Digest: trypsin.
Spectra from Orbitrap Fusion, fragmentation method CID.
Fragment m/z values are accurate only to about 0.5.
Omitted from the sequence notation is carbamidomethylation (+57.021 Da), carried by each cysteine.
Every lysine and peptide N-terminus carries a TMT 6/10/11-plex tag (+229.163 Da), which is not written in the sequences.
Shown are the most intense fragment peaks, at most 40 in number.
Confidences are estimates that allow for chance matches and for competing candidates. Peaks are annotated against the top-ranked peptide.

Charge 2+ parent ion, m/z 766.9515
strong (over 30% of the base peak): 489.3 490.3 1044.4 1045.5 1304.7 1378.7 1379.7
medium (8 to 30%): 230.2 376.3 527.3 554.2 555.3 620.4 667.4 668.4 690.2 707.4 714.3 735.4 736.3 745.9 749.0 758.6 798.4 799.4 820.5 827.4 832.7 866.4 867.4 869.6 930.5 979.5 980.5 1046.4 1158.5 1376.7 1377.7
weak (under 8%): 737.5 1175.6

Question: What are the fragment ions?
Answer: 376.3 [y1], 489.3 [y2], 735.4 [y4], 866.4 [y5], 979.5 [y6], 554.2 [b4], 667.4 [b5], 798.4 [b6], 1044.4 [b8], 555.3 [b4 isotope]

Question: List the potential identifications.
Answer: PGGILMMDLK 0.99

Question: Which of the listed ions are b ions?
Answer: b4, b5, b6 and b8.